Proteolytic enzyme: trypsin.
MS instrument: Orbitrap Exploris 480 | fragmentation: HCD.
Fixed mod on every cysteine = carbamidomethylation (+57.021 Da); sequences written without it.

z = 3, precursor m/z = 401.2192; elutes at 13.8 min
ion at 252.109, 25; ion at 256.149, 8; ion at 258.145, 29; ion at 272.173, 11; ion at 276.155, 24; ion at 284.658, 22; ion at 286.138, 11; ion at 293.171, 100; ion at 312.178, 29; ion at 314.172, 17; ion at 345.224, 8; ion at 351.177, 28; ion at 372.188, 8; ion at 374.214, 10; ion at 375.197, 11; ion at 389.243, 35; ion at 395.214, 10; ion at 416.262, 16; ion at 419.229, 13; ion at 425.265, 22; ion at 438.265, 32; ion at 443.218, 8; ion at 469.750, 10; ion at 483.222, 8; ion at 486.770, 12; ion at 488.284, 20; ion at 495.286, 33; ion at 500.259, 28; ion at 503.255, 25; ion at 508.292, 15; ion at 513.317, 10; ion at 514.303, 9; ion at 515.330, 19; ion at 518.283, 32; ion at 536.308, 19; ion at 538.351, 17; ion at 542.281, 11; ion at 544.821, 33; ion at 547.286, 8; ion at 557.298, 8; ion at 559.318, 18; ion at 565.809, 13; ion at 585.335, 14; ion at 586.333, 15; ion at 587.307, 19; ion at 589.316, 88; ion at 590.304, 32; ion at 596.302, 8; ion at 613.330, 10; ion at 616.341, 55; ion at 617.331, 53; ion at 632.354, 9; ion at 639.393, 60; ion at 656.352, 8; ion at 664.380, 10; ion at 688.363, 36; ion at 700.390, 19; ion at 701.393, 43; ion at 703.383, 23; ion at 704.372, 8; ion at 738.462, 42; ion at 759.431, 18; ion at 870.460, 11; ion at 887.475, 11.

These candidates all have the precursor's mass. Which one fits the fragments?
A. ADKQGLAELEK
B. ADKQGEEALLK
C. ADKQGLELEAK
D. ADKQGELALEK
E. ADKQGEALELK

The answer is A, ADKQGLAELEK.

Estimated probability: 99%
Assignments: 276.16 = y2, 389.24 = y3, 518.28 = y4, 589.32 = y5, 759.43 = y7, 887.48 = y8, 508.29 = y9²⁺, 565.81 = y10²⁺, 443.22 = b4, 613.33 = b6, 258.15 = y2-H2O, 870.46 = y8-NH3, 557.30 = y10-NH3²⁺, 483.22 = b5-NH3, 596.30 = b6-NH3, 585.34 = a6, 395.21 = prec-H2O³⁺, 314.17 = int(LAE), 372.19 = int(DKQ)